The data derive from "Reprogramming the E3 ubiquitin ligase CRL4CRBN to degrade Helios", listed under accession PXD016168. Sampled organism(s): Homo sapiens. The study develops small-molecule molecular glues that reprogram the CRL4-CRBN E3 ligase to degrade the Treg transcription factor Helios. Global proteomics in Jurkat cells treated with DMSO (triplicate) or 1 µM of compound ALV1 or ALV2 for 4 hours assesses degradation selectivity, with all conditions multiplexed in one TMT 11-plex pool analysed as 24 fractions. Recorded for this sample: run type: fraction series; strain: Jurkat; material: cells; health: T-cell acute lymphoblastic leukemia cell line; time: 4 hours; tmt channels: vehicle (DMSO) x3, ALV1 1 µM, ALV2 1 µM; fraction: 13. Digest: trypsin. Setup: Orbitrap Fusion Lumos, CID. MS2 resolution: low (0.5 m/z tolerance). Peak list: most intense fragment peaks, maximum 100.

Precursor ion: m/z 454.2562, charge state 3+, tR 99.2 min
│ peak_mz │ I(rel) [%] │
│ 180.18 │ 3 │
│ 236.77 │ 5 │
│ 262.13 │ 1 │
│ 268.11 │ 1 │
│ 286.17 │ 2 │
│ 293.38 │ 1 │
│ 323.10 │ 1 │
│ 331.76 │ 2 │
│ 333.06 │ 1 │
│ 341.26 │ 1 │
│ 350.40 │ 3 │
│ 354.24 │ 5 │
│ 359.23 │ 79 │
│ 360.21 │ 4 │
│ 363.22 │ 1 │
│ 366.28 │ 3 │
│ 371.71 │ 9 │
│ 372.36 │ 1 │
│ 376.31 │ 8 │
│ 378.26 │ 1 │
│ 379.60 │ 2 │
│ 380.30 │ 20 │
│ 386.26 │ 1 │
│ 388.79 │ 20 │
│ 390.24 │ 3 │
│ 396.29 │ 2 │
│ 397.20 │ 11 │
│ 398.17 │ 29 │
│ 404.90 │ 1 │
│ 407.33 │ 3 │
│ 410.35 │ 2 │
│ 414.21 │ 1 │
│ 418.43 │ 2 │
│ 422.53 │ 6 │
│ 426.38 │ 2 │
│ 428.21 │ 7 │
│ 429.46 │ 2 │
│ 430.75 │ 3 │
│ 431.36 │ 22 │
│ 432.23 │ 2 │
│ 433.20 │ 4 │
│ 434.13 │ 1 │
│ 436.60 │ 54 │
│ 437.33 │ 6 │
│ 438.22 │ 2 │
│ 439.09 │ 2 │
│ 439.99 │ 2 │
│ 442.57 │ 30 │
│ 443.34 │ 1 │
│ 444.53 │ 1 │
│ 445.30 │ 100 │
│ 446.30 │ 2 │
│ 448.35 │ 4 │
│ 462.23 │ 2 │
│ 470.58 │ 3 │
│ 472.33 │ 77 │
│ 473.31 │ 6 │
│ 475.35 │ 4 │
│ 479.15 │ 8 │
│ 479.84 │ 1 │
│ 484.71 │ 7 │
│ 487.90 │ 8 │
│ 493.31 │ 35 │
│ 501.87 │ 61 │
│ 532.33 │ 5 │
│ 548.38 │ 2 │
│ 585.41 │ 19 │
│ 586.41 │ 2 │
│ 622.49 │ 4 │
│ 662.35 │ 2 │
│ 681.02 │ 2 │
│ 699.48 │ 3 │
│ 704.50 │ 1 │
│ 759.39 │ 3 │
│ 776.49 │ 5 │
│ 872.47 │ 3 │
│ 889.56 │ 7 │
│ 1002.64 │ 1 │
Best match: (tmt)-ELEEEITLR
Probability: 0.35
Lower-ranked matches: something else (prob. 0.65)
Fragment assignments: 445.30 y_7^2+ | 359.23 b_1 | 472.33 b_2 | 501.87 y_8^2+ | 371.71 y_6-H2O^2+ | 889.56 y_7 | 473.31 b_2 M+1 | 360.21 b_1 M+1